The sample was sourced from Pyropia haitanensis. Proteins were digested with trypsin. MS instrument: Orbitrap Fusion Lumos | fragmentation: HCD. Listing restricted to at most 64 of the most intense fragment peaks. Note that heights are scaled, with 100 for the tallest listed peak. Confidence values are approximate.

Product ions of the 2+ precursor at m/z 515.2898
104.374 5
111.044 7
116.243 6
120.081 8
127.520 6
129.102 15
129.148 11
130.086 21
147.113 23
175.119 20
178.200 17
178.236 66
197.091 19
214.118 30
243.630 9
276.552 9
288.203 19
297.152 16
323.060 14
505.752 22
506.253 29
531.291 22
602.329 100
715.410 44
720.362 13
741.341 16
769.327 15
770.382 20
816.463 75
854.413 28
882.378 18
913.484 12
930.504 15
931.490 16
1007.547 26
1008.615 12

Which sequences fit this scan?
VNTLANELR - 99%

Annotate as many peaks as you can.
y1 175.119
b2-NH3 197.091
b2 214.118
y2 288.203
b3-H2O 297.152
y4 531.291
y5 602.329
y6 715.410
y7 816.463
y8-NH3 913.484
y8 930.504